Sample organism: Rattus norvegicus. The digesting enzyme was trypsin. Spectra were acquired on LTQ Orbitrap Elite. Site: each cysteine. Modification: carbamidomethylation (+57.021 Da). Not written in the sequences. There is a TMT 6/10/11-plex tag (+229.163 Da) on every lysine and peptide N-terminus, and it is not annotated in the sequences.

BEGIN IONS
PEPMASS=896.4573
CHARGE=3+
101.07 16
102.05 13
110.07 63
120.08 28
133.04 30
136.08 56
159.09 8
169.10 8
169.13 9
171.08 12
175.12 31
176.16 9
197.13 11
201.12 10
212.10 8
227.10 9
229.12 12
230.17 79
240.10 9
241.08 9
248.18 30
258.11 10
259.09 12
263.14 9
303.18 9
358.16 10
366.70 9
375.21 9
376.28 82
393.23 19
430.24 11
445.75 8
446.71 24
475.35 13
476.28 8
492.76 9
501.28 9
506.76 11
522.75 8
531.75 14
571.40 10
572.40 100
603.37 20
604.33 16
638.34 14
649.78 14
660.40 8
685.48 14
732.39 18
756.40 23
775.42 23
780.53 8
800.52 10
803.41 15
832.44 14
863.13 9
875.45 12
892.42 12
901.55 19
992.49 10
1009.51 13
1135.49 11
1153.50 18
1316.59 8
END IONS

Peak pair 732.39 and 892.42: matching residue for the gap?
The gap is 160.03, which matches cysteine (C) with carbamidomethylation, residue mass 160.03.

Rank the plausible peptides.
M(ox)VQQCCTYVEEITDLPVK (very high)

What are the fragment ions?
y1 at 376.28; y2 at 475.35; y3 at 572.40; y4 at 685.48; y5 at 800.52; y6 at 901.55; b2 at 476.28; b3 at 604.33; b4 at 732.39; b5 at 892.42; b7 at 1153.50; b7-H2O at 1135.49; internal-VEE at 358.16; imm(Q) at 101.07; imm(E) at 102.05; imm(C(cam)) at 133.04; imm(Y) at 136.08; tag ion at 230.17

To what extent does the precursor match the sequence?
From the calculated m/z, 896.4547, an error of +2.9 ppm follows.

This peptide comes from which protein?
26S proteasome non-ATPase regulatory subunit 12 (Psmd12, Q5XIC6), residues 104 to 121; the same sequence is also encoded elsewhere (other genes: 1).